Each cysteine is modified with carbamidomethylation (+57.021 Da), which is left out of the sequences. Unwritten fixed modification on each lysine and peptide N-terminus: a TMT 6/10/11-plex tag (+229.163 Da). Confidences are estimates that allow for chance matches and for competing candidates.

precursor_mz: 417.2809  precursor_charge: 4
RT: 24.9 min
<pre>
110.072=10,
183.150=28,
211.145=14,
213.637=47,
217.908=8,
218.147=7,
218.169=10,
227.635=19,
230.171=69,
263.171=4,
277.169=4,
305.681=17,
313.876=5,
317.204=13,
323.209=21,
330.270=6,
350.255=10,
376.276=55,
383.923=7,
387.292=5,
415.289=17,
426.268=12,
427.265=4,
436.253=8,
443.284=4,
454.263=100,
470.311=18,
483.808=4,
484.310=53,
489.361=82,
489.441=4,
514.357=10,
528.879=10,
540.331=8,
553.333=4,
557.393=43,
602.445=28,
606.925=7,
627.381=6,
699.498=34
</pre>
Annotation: 376.276 (y1+ +K), 489.361 (y2+ +L), 602.445 (y3+ +L), 699.498 (y4+ +P), 350.255 (y4++), 528.879 (y5++ +K), 557.393 (y6++ +G), 606.925 (y7++ +V), 317.204 (b1+ +S), 454.263 (b2+ +H), 227.635 (b2++), 553.333 (b3+ +V), 277.169 (b3++), 305.681 (b4++ +G), 484.310 (b5++ +K), 323.209 (b5+++), 436.253 (b2-H2O+), 426.268 (a2+), 183.150 (int. PL-CO), 211.145 (int. PL), 387.292 (int. GK-CO), 415.289 (int. GK), 514.357 (int. VGK), 110.072 (Imm-H), 230.171 (cleaved tag)
Leading candidate: SHVGKPLLK - firm
Modified residues: only the fixed ones; Chemical formula: C69[13C]12H139N16[15N]3O17; Calculated mass: 1665.0910 Da

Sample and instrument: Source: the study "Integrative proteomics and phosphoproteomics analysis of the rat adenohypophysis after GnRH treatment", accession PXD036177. Sampled organism(s): Rattus norvegicus. Sample details: material: adenohypophysis; multiplexed conditions: negative control and GnRH (gonadorelin) treated. Protease for the digest: trypsin. Instrument and fragmentation method: Q Exactive HF, HCD.